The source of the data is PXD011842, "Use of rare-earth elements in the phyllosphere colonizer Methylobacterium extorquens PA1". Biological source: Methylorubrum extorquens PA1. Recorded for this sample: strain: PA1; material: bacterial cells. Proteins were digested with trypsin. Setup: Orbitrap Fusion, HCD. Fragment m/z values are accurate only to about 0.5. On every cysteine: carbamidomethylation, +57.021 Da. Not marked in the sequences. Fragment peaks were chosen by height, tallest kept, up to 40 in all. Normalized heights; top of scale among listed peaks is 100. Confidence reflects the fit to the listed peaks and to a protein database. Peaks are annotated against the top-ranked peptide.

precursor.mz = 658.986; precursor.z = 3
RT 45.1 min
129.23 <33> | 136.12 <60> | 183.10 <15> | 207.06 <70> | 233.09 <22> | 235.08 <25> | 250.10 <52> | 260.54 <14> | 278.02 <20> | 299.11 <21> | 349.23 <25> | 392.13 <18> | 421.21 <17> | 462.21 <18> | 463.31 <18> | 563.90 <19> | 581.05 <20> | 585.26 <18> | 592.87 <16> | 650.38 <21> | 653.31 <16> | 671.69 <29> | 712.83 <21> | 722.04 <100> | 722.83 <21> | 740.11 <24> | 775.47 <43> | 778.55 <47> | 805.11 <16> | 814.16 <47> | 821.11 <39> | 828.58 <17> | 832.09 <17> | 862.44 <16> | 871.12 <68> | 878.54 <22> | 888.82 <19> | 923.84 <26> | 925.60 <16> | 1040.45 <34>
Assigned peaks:
- 878.54: y6
- 585.26: y8++ +YK
- 671.69: y10++ +GD
- 722.04: y11++ +T
- 778.55: y12++ +I
- 814.16: y13++ +A
- 871.12: y14++ +N
- 581.05: y14+++
- 235.08: b2 +AY
- 349.23: b3 +N
- 805.11: y13-H2O++
- 207.06: a2
- 653.31: parent-H2O+++
- 136.12: Imm-Y
Possible identities:
* AYNAITGDYKWEKMER, 90%
Formula: C88H131N23O27S
Calculated mass: 1973.9305 Da
Cleavages seen: 7 of 15
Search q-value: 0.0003
Neutral mass: 1973.936 Da